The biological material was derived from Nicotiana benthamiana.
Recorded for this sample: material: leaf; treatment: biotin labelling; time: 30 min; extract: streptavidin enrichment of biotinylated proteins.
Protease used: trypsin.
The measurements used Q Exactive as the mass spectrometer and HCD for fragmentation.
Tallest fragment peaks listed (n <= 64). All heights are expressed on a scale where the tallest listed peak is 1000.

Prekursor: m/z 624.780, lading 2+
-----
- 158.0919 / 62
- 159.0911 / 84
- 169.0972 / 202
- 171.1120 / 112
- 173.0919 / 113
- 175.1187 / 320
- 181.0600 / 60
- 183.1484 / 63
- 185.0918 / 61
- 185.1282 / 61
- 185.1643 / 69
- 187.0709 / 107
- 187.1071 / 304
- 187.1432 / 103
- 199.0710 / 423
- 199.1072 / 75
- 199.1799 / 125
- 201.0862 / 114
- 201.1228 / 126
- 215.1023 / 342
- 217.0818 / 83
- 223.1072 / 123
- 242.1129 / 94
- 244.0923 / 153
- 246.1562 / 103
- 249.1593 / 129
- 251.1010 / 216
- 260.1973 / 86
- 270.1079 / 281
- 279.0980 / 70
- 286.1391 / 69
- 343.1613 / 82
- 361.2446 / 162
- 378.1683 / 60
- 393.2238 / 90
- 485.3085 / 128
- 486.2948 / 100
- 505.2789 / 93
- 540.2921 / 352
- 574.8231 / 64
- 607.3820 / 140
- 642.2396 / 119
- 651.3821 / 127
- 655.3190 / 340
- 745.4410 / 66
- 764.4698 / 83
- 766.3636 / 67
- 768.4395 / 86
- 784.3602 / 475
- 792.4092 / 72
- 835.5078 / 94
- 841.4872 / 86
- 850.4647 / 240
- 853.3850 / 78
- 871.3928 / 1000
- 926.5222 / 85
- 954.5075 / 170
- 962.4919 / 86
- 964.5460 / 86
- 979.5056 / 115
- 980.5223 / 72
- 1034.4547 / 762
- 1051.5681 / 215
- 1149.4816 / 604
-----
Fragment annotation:
ion	m/z
y1+ +R	175.1187
y2+ +A	246.1562
y3+ +F	393.2238
y4+ +F	540.2921
y5+ +D	655.3190
y6+ +E	784.3602
y7+ +S	871.3928
y8+ +Y	1034.4547
y9+ +D	1149.4816
b2+ +VD	215.1023
b3+ +Y	378.1683
y1-NH3+	158.0919
y7-H2O+	853.3850
a2+	187.1071
internal SE-H2O	199.0710
internal SE	217.0818
internal YS-CO	223.1072
internal YS	251.1010
internal DY	279.0980
Candidates, best first:
1. VDYSEDFFAR (99%)
Mods: none | Calculated monoisotopic mass: 1247.5459 Da | Measured neutral mass: 1247.545 Da